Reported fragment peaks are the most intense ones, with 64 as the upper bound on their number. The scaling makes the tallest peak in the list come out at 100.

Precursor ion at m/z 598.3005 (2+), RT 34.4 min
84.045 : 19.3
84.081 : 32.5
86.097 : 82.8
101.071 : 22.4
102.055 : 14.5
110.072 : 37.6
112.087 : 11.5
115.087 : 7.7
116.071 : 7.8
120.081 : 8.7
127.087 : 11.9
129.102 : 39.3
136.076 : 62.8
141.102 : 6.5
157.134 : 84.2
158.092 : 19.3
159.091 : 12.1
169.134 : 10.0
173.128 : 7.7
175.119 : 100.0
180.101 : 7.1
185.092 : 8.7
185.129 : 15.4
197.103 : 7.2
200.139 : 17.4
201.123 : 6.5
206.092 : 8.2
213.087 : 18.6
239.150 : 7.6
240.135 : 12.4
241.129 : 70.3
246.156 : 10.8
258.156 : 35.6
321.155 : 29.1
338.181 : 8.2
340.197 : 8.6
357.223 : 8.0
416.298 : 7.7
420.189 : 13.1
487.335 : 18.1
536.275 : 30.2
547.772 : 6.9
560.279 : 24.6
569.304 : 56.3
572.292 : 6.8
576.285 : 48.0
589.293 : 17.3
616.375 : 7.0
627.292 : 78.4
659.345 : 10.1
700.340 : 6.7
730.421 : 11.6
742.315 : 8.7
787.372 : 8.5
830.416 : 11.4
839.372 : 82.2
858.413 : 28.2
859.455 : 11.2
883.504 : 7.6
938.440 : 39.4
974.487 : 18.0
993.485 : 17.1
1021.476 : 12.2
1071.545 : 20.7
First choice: TRVPDMSAYR - 99%
PTMs: none
Chemical formula: C50H82N16O16S
Intensity explained: 52%
Backbone bonds with an ion: 9 of 9
Observed mass: 1194.586 Da
Order taken from the database: none
Fragment matches: y1 at 175.119, y2 at 338.181, y5 at 627.292, y6 at 742.315, y7 at 839.372, y7++ at 420.189, y8 at 938.440, y9++ at 547.772, b2 at 258.156, b3 at 357.223, b5 at 569.304, b6 at 700.340, b7 at 787.372, b8 at 858.413, b9 at 1021.476, y1-NH3 at 158.092, y2-NH3 at 321.155, b2-NH3 at 241.129, b3-NH3 at 340.197, a8 at 830.416, a9 at 993.485, parent-H2O++ at 589.293, int. PD-CO at 185.092, int. PD at 213.087, imm. R-NH3 at 112.087, imm. Y at 136.076

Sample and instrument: Proteins were subjected to digestion with trypsin. How were the spectra acquired? On Q Exactive HF, using HCD.